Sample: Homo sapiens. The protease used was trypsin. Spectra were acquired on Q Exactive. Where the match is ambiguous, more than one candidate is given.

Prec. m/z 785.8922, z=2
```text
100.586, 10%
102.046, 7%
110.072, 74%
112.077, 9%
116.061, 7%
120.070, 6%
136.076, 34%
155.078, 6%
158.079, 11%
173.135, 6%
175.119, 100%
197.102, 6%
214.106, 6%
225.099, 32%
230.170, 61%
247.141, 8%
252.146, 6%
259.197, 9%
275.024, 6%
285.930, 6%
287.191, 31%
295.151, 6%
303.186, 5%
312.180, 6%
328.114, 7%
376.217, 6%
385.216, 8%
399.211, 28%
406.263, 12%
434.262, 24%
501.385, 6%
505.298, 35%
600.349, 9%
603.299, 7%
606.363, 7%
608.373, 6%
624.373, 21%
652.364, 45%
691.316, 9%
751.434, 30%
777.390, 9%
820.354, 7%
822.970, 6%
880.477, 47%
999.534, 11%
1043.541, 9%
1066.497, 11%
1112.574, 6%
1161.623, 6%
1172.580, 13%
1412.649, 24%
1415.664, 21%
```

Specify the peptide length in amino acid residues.
The peptide is 11 residues long.

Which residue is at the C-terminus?
Arginine, i.e. R.

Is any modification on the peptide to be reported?
Yes. To be listed: a TMT 6/10/11-plex tag on the N-terminus.

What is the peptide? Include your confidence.
[TMT6plex]-GFAFVEYESHR
Certainty: 90%
Not ruled out: none

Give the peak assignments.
{"imm H": 110.072, "imm Y": 136.076, "y1": 175.119, "SH-CO internal": 197.102, "SH internal": 225.099, "whole tag": 230.170, "a1": 259.197, "b1": 287.191, "y2-NH3": 295.151, "y2": 312.180, "y3": 399.211, "a2": 406.263, "b2": 434.262, "b3": 505.298, "a4": 624.373, "b4": 652.364, "y5": 691.316, "b5": 751.434, "p-NH3++": 777.390, "y6": 820.354, "b6": 880.477, "b7": 1043.541, "y8": 1066.497, "b8": 1172.580}

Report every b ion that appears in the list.
b1, b2, b3, b4, b5, b6, b7 and b8.